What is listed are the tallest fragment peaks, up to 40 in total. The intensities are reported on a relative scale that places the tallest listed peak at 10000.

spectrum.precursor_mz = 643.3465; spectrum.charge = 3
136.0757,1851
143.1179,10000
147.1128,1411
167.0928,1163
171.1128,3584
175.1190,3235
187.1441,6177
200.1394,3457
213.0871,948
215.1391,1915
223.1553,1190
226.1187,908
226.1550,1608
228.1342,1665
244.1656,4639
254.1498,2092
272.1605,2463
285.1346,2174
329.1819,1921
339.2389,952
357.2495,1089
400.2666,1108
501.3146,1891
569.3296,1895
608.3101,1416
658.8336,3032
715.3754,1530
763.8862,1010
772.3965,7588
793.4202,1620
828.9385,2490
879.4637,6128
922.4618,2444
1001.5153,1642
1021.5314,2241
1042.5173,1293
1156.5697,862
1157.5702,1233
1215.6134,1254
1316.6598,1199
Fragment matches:
175.1190: y(1)
400.2666: y(3)
501.3146: y(4)
793.4202: y(6)
922.4618: y(7)
1021.5314: y(8)
1215.6134: y(9)
608.3101: y(9) 2+
1316.6598: y(10)
658.8336: y(10) 2+
715.3754: y(11) 2+
772.3965: y(12) 2+
828.9385: y(13) 2+
879.4637: y(14) 2+
171.1128: b(2)
272.1605: b(3)
763.8862: y(12)-NH3 2+
254.1498: b(3)-H2O
143.1179: a(2)
244.1656: a(3)
187.1441: internal IT-CO
200.1394: internal IN-CO
215.1391: internal IT
226.1550: internal PK
228.1342: internal IN
329.1819: internal TIN
136.0757: immonium Y
First choice: GITINITH[Carbamidomethyl]VEYETPKR
Est. probability: 90%
Mods: carbamidomethylation on H8; Calculated monoisotopic mass: 1927.0163 Da; Precursor mass error: +0.7 ppm; Explained intensity: 83%; Organism: Coprothermobacter proteolyticus; Precursor neutral mass: 1927.018 Da; Order not shown by the fragments: G1-I2, Y11-E12, P14-K15

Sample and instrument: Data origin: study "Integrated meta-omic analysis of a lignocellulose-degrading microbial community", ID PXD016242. Experimental condition: organism: SEM1b microbial consortium (Ruminiclostridium thermocellum, Coprothermobacter proteolyticus, Methanothermobacter thermautotrophicus and others); material: cells from culture; medium: spruce cellulose medium; time: 23 h. The digesting enzyme was trypsin. Precursors were fragmented using HCD; instrument: Q Exactive.